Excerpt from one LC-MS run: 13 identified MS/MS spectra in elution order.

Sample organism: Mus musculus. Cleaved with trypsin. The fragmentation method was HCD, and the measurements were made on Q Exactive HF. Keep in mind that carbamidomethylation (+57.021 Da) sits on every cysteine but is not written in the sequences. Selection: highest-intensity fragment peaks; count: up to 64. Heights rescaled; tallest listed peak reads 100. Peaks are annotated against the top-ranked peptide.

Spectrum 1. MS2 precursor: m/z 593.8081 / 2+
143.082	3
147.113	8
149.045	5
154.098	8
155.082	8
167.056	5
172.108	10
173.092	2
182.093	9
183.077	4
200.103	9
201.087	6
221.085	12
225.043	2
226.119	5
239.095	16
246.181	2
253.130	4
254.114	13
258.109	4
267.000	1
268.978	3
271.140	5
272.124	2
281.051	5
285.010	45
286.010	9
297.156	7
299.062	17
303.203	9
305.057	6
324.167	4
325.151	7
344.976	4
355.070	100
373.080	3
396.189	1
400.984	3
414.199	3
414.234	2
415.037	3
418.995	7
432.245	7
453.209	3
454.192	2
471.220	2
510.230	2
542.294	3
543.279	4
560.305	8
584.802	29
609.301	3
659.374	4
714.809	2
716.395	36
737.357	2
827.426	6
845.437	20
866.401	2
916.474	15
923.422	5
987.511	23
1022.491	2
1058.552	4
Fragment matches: 147.113 is y1 | 246.181 is y2 | 303.203 is y3 | 432.245 is y4 | 560.305 is y5 | 659.374 is y6 | 716.395 is y7 | 845.437 is y8 | 916.474 is y9 | 987.511 is y10 | 1058.552 is y11 | 200.103 is b2 | 271.140 is b3 | 471.220 is b5 | 414.234 is y4-H2O | 542.294 is y5-H2O | 543.279 is y5-NH3 | 827.426 is y8-H2O | 182.093 is b2-H2O | 183.077 is b2-NH3 | 253.130 is b3-H2O | 254.114 is b3-NH3 | 324.167 is b4-H2O | 325.151 is b4-NH3 | 453.209 is b5-H2O | 454.192 is b5-NH3 | 510.230 is b6-H2O | 609.301 is b7-H2O | 737.357 is b8-H2O | 866.401 is b9-H2O | 923.422 is b10-H2O | 1022.491 is b11-H2O | 172.108 is a2 | 584.802 is precursor-H2O 2+ | 143.082 is internal AA | 173.092 is internal AE-CO | 201.087 is internal AE | 258.109 is internal QE | 272.124 is internal AAE | 414.199 is internal EGVQ
Best match: QAAAEGVQEGVK
Probability: 0.99
Calculated mass: 1185.5990 Da
Cleavages seen: 11 of 11
Source protein: Unique cartilage matrix-associated protein (Ucma, Q14BU0)
Neutral mass: 1185.602 Da

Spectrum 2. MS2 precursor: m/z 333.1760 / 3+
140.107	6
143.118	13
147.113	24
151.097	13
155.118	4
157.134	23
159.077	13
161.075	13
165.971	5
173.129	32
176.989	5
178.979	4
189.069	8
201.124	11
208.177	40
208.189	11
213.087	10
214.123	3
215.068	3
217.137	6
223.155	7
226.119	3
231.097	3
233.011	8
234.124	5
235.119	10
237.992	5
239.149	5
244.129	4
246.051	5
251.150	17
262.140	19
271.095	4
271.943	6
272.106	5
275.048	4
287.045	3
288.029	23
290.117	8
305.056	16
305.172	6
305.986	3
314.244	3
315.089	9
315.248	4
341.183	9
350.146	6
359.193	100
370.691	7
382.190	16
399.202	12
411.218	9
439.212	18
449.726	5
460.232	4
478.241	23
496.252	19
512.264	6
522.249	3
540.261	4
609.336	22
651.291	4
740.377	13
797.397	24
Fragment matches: 147.113 is y1 | 262.140 is y2 | 359.193 is y3 | 496.252 is y4 | 609.336 is y5 | 305.172 is y5 2+ | 740.377 is y6 | 370.691 is y6 2+ | 797.397 is y7 | 399.202 is y7 2+ | 449.726 is y8 2+ | 201.124 is b2 | 244.129 is y2-H2O | 341.183 is y3-H2O | 478.241 is y4-H2O | 173.129 is a2 | 159.077 is internal TG | 161.075 is internal GM-CO | 189.069 is internal GM | 213.087 is internal PD | 223.155 is internal LH-CO | 235.119 is internal HP | 251.150 is internal LH | 272.106 is internal TGM-H2O | 290.117 is internal TGM | 350.146 is internal HPD | 382.190 is internal MLH | 439.212 is internal GMLH
Best match: VTGMLHPDK
Probability: 0.99
Calculated mass: 996.5063 Da
Cleavages seen: 8 of 8
Source protein: Lipopolysaccharide-binding protein (Lbp, Q61805)
Neutral mass: 996.506 Da

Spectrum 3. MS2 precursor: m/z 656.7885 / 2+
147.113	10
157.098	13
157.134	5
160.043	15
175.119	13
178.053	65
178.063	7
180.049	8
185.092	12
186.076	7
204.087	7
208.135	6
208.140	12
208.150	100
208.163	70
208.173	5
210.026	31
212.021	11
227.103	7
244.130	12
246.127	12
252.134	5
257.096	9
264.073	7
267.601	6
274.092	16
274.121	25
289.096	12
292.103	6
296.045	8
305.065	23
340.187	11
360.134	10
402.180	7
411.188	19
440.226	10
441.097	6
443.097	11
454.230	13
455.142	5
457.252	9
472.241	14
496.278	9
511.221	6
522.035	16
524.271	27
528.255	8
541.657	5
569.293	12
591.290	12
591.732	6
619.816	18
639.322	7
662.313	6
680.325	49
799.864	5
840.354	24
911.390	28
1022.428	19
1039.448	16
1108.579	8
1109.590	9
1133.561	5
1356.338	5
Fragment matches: 147.113 is y1 | 454.230 is y4 | 680.325 is y6 | 840.354 is y7 | 911.390 is y8 | 1039.448 is y9 | 274.121 is b2 | 402.180 is b3 | 662.313 is y6-H2O | 1022.428 is y9-NH3 | 511.221 is y9-H2O 2+ | 591.732 is y10-NH3 2+ | 246.127 is a2 | 360.134 is internal CQA
Best match: LCQACPEGSYK
Probability: 0.99
Calculated mass: 1311.5588 Da
Cleavages seen: 6 of 10
Neutral mass: 1311.562 Da

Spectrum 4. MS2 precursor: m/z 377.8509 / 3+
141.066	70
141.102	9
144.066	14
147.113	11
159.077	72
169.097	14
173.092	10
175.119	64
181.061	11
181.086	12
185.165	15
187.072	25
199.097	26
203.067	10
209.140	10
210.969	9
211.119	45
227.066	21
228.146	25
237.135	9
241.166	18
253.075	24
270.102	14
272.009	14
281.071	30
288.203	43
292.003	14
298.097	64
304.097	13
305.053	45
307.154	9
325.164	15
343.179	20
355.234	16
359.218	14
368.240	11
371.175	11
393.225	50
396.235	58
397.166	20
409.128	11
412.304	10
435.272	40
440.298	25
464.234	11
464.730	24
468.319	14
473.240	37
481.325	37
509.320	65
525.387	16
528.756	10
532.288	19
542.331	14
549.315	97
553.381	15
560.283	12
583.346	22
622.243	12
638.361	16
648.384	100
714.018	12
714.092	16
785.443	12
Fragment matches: 175.119 is y1 | 288.203 is y2 | 435.272 is y3 | 549.315 is y4 | 648.384 is y5 | 785.443 is y6 | 393.225 is y6 2+ | 473.240 is y7 2+ | 187.072 is b2 | 532.288 is y4-NH3 | 464.730 is y7-NH3 2+ | 528.756 is y8-H2O 2+ | 159.077 is a2 | 397.166 is internal CHV
Best match: GECHVNFIR
Probability: 0.99
Calculated mass: 1130.5291 Da
Cleavages seen: 7 of 8
Source protein: Beta-mannosidase (Manba, Q8K2I4)
Neutral mass: 1130.531 Da

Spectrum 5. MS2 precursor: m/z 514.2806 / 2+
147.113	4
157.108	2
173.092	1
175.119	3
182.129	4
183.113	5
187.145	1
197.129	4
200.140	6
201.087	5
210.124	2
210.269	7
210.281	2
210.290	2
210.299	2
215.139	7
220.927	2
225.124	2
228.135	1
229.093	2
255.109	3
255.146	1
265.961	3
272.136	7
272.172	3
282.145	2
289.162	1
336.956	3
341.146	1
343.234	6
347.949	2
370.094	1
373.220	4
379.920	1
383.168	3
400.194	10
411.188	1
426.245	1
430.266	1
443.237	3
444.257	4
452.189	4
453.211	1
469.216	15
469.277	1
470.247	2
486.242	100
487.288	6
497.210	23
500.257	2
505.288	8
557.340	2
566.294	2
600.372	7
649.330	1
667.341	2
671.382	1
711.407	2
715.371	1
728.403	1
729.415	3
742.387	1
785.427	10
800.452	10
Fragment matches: 175.119 is y1 | 272.172 is y2 | 373.220 is y3 | 444.257 is y4 | 557.340 is y5 | 671.382 is y6 | 728.403 is y7 | 785.427 is y8 | 157.108 is y1-H2O | 255.146 is y2-NH3 | 426.245 is y4-H2O | 225.124 is b2-H2O | 282.145 is b3-H2O | 453.211 is b5-H2O | 566.294 is b6-H2O | 215.139 is a2
Best match: ELGGNLATPR
Probability: 0.90
Calculated mass: 1026.5458 Da
Cleavages seen: 8 of 9
Source protein: Endosialin (Cd248, Q91V98)
Neutral mass: 1026.547 Da

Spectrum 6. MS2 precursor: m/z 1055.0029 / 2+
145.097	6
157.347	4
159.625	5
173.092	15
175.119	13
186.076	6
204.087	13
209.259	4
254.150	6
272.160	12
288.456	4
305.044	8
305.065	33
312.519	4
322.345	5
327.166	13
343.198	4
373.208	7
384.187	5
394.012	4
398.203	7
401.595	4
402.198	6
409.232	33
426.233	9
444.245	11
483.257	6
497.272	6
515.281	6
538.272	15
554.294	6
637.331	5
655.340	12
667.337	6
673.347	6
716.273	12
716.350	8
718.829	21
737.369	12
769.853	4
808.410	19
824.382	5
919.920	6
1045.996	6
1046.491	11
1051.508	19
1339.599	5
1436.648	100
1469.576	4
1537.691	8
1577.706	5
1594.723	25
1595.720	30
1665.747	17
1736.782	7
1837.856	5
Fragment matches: 175.119 is y1 | 409.232 is y3 | 538.272 is y4 | 737.369 is y6 | 808.410 is y7 | 1051.508 is y9 | 1339.599 is y11 | 1436.648 is y12 | 718.829 is y12 2+ | 1537.691 is y13 | 1594.723 is y14 | 1665.747 is y15 | 1736.782 is y16 | 1837.856 is y17 | 173.092 is b2 | 272.160 is b3 | 373.208 is b4 | 444.245 is b5 | 515.281 is b6 | 673.347 is b8 | 1577.706 is y14-NH3 | 824.382 is y15-H2O 2+ | 254.150 is b3-H2O | 426.233 is b5-H2O | 497.272 is b6-H2O | 554.294 is b7-H2O | 655.340 is b8-H2O | 145.097 is a2 | 1045.996 is precursor-H2O 2+ | 1046.491 is precursor-NH3 2+ | 327.166 is internal AGTP | 343.198 is internal AVTA | 1595.720 is y14 iso1
Best match: TAVTAAGTPCQGWAAQEPHR
Probability: 0.99
Calculated mass: 2107.9858 Da
Cleavages seen: 14 of 19
Source protein: Plasminogen (Plg, P20918)
Neutral mass: 2107.991 Da

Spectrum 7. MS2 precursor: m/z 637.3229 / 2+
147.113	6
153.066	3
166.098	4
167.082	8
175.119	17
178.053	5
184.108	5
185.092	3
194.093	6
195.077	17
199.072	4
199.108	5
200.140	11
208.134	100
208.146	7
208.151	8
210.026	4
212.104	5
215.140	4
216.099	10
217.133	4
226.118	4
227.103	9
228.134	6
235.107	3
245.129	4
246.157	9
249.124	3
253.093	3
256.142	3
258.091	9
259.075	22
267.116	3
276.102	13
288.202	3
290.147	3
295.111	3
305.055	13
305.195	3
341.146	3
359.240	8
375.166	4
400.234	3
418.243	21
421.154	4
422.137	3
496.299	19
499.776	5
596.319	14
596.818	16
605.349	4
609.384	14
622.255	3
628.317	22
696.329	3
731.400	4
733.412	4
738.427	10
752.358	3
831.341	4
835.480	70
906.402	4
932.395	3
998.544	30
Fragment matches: 175.119 is y1 | 246.157 is y2 | 359.240 is y3 | 496.299 is y4 | 609.384 is y5 | 305.195 is y5 2+ | 738.427 is y6 | 835.480 is y7 | 418.243 is y7 2+ | 998.544 is y8 | 499.776 is y8 2+ | 276.102 is b2 | 212.104 is b2-CH4SO | 258.091 is b2-H2O | 259.075 is b2-NH3 | 375.166 is b3-CH4SO | 421.154 is b3-H2O | 422.137 is b3-NH3 | 628.317 is precursor-H2O 2+ | 199.108 is internal PE-CO | 227.103 is internal PE
Best match: QM[+15.9949]YPELHIAR
Probability: 0.99
Calculated mass: 1272.6285 Da
Cleavages seen: 8 of 9
Source protein: Amyloid beta precursor like protein 1 (Aplp1, Q03157)
Neutral mass: 1272.631 Da

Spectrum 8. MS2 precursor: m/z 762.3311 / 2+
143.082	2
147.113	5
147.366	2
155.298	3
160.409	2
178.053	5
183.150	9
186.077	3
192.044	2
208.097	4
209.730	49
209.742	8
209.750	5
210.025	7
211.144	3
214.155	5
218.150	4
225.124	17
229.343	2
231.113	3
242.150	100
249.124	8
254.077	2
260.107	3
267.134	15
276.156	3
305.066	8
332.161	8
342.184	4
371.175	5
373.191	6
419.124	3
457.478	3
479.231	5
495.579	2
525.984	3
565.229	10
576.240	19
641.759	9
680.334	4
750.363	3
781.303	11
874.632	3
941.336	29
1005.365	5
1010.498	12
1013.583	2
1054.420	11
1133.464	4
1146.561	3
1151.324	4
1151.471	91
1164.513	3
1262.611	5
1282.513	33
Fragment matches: 147.113 is y1 | 276.156 is y2 | 565.229 is y4 | 781.303 is y6 | 941.336 is y7 | 1054.420 is y8 | 1151.471 is y9 | 576.240 is y9 2+ | 1282.513 is y10 | 641.759 is y10 2+ | 242.150 is b2 | 373.191 is b3 | 1133.464 is y9-H2O | 225.124 is b2-NH3 | 214.155 is a2 | 183.150 is internal PI-CO | 211.144 is internal PI | 260.107 is internal QM | 342.184 is internal MPI | 371.175 is internal PIC | 419.124 is internal ECE
Best match: LQMPICSECEEK
Probability: 0.99
Calculated mass: 1522.6466 Da
Cleavages seen: 8 of 11
Source protein: Leucine zipper protein 2 (Luzp2, Q8BGY3)
Neutral mass: 1522.648 Da

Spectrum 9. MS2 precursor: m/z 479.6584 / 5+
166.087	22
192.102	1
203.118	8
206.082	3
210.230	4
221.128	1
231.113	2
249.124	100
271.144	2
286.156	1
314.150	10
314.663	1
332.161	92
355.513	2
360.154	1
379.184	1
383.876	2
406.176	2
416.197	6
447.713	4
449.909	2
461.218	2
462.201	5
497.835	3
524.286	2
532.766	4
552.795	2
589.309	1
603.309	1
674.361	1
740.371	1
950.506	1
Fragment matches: 603.309 is y6 | 740.371 is y7 | 950.506 is y9 | 524.286 is y10 2+ | 552.795 is y11 2+ | 314.663 is b5 2+ | 379.184 is b6 2+ | 447.713 is b7 2+ | 532.766 is b9 2+ | 355.513 is b9 3+ | 589.309 is b10 2+ | 674.361 is b12 2+ | 449.909 is b12 3+
Best match: RRAEDEHLGILGPPIHANVGDK
Probability: 0.90
Calculated mass: 2393.2564 Da
Cleavages seen: 10 of 21
Source protein: Ceruloplasmin (Cp, Q61147)
Neutral mass: 2393.256 Da

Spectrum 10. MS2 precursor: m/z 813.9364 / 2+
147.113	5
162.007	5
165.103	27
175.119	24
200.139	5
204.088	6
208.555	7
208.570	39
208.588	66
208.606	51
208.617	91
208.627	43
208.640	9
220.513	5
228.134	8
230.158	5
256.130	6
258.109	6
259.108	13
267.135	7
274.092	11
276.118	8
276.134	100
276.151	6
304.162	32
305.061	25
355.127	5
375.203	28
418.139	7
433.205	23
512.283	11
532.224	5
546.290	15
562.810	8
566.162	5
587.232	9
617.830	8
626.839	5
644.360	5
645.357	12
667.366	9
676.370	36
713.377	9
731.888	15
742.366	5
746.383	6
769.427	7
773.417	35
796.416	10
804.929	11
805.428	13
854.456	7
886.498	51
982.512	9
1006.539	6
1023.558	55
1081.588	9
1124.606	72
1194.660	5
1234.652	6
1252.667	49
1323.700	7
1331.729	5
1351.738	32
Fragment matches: 175.119 is y1 | 304.162 is y2 | 433.205 is y3 | 546.290 is y4 | 645.357 is y5 | 773.417 is y6 | 886.498 is y7 | 1023.558 is y8 | 512.283 is y8 2+ | 1124.606 is y9 | 562.810 is y9 2+ | 1252.667 is y10 | 626.839 is y10 2+ | 1351.738 is y11 | 676.370 is y11 2+ | 276.134 is b2 | 375.203 is b3 | 854.456 is b7 | 982.512 is b8 | 1081.588 is b9 | 1194.660 is b10 | 1323.700 is b11 | 1006.539 is y8-NH3 | 1234.652 is y10-H2O | 617.830 is y10-H2O 2+ | 667.366 is y11-H2O 2+ | 731.888 is y12-NH3 2+ | 259.108 is b2-NH3 | 804.929 is precursor-H2O 2+ | 805.428 is precursor-NH3 2+ | 200.139 is internal QV-CO | 228.134 is internal QV
Best match: FQVQTHLQVIEER
Probability: 0.99
Calculated mass: 1625.8526 Da
Cleavages seen: 11 of 12
Source protein: Amyloid beta precursor like protein 1 (Aplp1, Q03157)
Neutral mass: 1625.858 Da

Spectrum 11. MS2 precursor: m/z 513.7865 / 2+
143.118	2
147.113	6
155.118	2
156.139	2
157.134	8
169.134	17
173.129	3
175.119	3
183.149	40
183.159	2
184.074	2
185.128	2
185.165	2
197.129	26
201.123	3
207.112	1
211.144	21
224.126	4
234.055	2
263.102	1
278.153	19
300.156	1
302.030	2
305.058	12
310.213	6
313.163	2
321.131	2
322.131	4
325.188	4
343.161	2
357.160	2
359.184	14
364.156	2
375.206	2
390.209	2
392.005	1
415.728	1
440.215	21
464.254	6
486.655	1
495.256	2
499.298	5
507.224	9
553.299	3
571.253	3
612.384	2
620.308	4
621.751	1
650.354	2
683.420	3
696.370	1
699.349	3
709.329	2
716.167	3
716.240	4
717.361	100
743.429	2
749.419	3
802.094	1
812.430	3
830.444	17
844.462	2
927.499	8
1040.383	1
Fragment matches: 147.113 is y1 | 278.153 is y2 | 507.224 is y4 | 620.308 is y5 | 717.361 is y6 | 359.184 is y6 2+ | 830.444 is y7 | 415.728 is y7 2+ | 927.499 is y8 | 464.254 is y8 2+ | 197.129 is b2 | 310.213 is b3 | 749.419 is b7 | 699.349 is y6-H2O | 812.430 is y7-H2O | 169.134 is a2 | 183.149 is internal PL-CO | 211.144 is internal PL | 325.188 is internal PIN | 343.161 is internal IND | 440.215 is internal PIND | 571.253 is internal PINDM | 650.354 is internal PLPIND
Best match: VPLPINDMK
Probability: 0.99
Calculated mass: 1025.5580 Da
Cleavages seen: 7 of 8
Source protein: Epsilon-sarcoglycan (Sgce, O70258)
Neutral mass: 1025.558 Da

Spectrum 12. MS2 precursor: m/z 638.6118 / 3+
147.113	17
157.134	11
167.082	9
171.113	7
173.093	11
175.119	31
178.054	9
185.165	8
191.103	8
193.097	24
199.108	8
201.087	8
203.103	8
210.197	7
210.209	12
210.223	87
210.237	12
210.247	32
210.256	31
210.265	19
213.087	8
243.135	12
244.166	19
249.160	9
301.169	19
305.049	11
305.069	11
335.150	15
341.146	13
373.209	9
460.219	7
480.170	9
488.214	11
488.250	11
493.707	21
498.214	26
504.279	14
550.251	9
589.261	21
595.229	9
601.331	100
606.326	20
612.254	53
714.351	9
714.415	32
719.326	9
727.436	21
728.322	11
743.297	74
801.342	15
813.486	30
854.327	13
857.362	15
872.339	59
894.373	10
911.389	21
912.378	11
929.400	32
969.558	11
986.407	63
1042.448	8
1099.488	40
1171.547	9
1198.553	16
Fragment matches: 175.119 is y1 | 335.150 is y2 | 498.214 is y3 | 612.254 is y4 | 743.297 is y5 | 872.339 is y6 | 1042.448 is y8 | 199.108 is b2 | 589.261 is b5 | 801.342 is b7 | 929.400 is b9 | 595.229 is y4-NH3 | 854.327 is y6-H2O | 911.389 is b9-H2O | 912.378 is b9-NH3 | 171.113 is a2 | 341.146 is internal PEN | 488.214 is internal PENF
Best match: TPENFPDAGLEMNYCR
Probability: 0.99
Calculated mass: 1912.8084 Da
Cleavages seen: 11 of 15
Source protein: Plasminogen (Plg, P20918)
Neutral mass: 1912.814 Da

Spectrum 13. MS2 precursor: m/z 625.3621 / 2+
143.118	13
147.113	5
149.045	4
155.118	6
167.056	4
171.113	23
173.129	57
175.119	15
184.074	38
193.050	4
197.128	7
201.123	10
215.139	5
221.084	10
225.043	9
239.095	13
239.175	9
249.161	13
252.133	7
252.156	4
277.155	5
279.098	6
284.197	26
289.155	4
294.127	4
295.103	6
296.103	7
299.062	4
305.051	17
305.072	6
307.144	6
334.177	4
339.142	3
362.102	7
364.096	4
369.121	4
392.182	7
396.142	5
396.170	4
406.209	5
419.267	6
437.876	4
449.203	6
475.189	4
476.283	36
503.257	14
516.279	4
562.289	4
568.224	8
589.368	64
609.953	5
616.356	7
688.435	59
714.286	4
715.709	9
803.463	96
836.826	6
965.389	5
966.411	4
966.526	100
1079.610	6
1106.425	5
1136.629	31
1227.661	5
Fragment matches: 175.119 is y1 | 476.283 is y4 | 589.368 is y5 | 688.435 is y6 | 803.463 is y7 | 966.526 is y8 | 1079.610 is y9 | 1136.629 is y10 | 171.113 is b2 | 284.197 is b3 | 562.289 is b5 | 143.118 is a2 | 616.356 is precursor-H2O 2+ | 173.129 is internal IS-CO | 197.128 is internal TL-H2O | 201.123 is internal IS | 215.139 is internal TL | 249.161 is internal LY-CO | 277.155 is internal LY | 279.098 is internal YD | 334.177 is internal GLY | 392.182 is internal LYD | 449.203 is internal GLYD
Best match: LGLYDVISTLR
Probability: 0.99
Calculated mass: 1248.7078 Da
Cleavages seen: 8 of 10
Neutral mass: 1248.710 Da